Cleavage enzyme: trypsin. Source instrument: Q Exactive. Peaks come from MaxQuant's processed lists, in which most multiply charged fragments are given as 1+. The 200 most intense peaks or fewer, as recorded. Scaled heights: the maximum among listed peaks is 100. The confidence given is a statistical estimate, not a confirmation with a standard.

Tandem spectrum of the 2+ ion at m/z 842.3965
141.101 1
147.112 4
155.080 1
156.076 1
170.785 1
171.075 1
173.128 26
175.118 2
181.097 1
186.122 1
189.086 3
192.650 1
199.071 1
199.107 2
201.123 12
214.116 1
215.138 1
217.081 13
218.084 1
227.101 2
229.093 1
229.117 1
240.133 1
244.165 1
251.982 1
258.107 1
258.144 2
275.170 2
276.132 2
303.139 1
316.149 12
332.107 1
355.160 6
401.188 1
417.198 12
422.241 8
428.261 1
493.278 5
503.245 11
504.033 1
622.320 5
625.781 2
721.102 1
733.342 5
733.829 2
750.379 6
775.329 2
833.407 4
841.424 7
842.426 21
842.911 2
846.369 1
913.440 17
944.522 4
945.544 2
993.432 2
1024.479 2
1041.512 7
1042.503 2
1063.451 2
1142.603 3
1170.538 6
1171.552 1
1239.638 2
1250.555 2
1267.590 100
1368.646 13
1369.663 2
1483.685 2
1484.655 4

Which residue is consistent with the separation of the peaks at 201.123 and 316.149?
The gap amounts to 115.026; the matching residue is aspartate (D) at residue mass 115.027.

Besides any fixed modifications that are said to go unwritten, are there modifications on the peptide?
No, none to report.

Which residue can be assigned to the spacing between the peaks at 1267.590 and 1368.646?
The observed gap, 101.056, agrees with the residue mass of threonine (T), 101.048.

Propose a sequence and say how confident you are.
SLDTPEQYQEAFQK [0.99]

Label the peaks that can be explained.
- y10, 1267.59
- a2, 173.13
- y7, 913.44
- y11, 1368.65
- int DT, 217.08
- b2, 201.12
- b3, 316.15
- b4, 417.20
- y3, 422.24
- y8, 1041.51
- int PEQ, 355.16
- y9, 1170.54
- y6, 750.38
- y5, 622.32
- y4, 493.28
- y6-NH3, 733.34
- y1, 147.11
- int DT-CO, 189.09
- int PE, 227.10
- int PEQYQE, 775.33
- y2-NH3, 258.14
- y12-NH3++, 733.83
- y8-NH3, 1024.48
- y10-NH3, 1250.56
- y2, 275.17
- int FQ, 276.13
- int TP, 199.11
- y10-NH3++, 625.78
- y12, 1483.69
- int LD, 229.12
- int TP-H2O, 181.10
- int EQ, 258.11
- int DT isotope, 218.08
- int DT-H2O, 199.07